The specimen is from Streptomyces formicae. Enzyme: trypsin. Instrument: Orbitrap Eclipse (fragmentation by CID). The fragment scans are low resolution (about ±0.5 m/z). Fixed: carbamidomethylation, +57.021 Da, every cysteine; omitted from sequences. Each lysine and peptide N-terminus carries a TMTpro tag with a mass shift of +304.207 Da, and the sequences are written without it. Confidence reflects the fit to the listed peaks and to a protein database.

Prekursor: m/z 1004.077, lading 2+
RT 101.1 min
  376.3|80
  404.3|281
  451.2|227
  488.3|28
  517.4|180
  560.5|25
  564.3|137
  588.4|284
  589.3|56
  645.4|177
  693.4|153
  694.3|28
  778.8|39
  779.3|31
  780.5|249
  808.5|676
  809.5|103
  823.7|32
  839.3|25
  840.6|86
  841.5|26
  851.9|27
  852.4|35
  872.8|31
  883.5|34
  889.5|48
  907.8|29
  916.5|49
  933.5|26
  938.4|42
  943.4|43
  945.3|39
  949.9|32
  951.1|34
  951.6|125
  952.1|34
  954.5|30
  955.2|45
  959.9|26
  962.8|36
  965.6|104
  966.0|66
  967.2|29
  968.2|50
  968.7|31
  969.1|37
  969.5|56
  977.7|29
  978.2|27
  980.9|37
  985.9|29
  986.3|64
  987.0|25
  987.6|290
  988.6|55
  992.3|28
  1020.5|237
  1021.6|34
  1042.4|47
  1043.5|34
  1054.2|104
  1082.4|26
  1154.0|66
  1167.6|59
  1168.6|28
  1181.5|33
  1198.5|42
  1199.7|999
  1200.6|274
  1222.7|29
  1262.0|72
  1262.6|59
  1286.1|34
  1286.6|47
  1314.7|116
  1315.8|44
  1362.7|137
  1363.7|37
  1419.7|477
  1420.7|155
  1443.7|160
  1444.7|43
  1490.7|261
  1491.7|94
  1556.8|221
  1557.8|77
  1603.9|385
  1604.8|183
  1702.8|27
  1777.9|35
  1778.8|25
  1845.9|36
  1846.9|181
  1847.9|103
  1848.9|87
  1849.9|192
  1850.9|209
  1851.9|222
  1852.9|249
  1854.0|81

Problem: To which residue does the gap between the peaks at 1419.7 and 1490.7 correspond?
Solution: The observed gap, 71.0, agrees with the residue mass of alanine (A), 71.0.

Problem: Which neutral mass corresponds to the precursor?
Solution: Computed: 2006.139 Da. Method: (m/z − 1.00728) × 2.

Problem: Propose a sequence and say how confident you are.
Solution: VLAGYPDFFELK
Probability correct: 99%
Not ruled out: none

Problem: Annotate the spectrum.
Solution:
- 451.2: y_1
- 564.3: y_2
- 693.4: y_3
- 840.6: y_4
- 987.6: y_5
- 1199.7: y_7
- 1362.7: y_8
- 1419.7: y_9
- 1490.7: y_10
- 1603.9: y_11
- 404.3: b_1
- 517.4: b_2
- 588.4: b_3
- 645.4: b_4
- 808.5: b_5
- 1020.5: b_7
- 1167.6: b_8
- 1314.7: b_9
- 1443.7: b_10
- 1556.8: b_11
- 969.5: y_5-18
- 376.3: a_1
- 560.5: a_3
- 780.5: a_5
- 589.3: b_3+i
- 694.3: y_3+i
- 809.5: b_5+i
- 841.5: y_4+i
- 988.6: y_5+i
- 1021.6: b_7+i
- 1168.6: b_8+i
- 1200.6: y_7+i
- 1315.8: b_9+i
- 1363.7: y_8+i
- 1420.7: y_9+i
- 1444.7: b_10+i
- 1491.7: y_10+i
- 1557.8: b_11+i
- 1604.8: y_11+i

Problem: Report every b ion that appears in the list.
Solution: b1, b2, b3, b4, b5, b7, b8, b9, b10 and b11.